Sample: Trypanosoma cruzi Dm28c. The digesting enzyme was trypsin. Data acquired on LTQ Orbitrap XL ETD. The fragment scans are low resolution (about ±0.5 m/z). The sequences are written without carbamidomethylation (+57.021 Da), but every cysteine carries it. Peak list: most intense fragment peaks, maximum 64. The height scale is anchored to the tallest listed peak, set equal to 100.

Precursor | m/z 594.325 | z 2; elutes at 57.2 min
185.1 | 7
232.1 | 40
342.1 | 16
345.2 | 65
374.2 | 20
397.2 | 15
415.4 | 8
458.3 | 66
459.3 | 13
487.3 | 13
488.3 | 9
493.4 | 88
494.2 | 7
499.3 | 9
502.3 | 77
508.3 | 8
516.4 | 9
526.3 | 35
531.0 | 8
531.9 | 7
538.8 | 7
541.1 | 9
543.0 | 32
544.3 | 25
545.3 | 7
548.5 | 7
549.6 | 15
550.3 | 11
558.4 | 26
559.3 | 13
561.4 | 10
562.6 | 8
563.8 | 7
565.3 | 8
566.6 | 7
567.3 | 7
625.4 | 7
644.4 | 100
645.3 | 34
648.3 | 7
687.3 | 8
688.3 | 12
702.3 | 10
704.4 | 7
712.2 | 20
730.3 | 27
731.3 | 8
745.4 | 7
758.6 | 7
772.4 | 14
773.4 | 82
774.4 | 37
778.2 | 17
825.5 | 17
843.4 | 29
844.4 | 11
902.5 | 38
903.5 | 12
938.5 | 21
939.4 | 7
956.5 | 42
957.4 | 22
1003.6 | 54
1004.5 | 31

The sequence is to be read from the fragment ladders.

The precursor m/z of 594.325 at charge 2+ translates to a neutral mass of 1186.635 Da.

y series, C-terminal residue first, counted from water plus a proton (19.018):
y2 232.1: +213.1 = possibly G + R, or N + V (order not shown)
y3 345.2: +113.1 = L/I
y4 458.3: +113.1 = L/I
y5 644.4: +186.1 = W
y6 773.4: +129.0 = E
y7 902.5: +129.1 = E
y8 1003.6: +101.1 = T
End of the y ladder to MH+: 184.0 = possibly A + L/I, or P + S (order not shown)

b ladder, read from the N-terminal end, beginning with a proton (1.007):
b2 185.1: +184.1 = possibly A + L/I, or P + S (order not shown)
b4 415.4: +230.3 = possibly D + D, or E + T, or M + V (order not shown)
b5 544.3: +128.9 = E
b6 730.3: +186.0 = W
b7 843.4: +113.1 = L/I
b8 956.5: +113.1 = L/I
Beyond the last b ion, up to the whole peptide (MH+, less water): 213.1 = possibly G + R, or N + V (order not shown)

That gives [184.1]TEEWLL[213.1]; these steps do not settle the rest. I and L are not distinguished.

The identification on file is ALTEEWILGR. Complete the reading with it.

184.1: AL, 184.121 by calculation
213.1: GR, 213.123 by calculation
Peptide mass: 1186.635 Da (calculated).

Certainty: firm, 99%
Fragment ions:
644.4  y(5)
773.4  y(6)
502.3  y(8)^2
458.3  y(4)
345.2  y(3)
1003.6  y(8)
956.5  b(8)
232.1  y(2)
902.5  y(7)
774.4  y(6) 13C
526.3  b(5)-H2O
645.3  y(5) 13C
1004.5  y(8) 13C
843.4  b(7)
730.3  b(6)
544.3  b(5)
957.4  b(8) 13C
938.5  b(8)-H2O
825.5  b(7)-H2O
397.2  b(4)-H2O
459.3  y(4) 13C
903.5  y(7) 13C
844.4  b(7) 13C
702.3  a(6)
415.4  b(4)
731.3  b(6) 13C
545.3  b(5) 13C
185.1  b(2)
939.4  b(8)-H2O 13C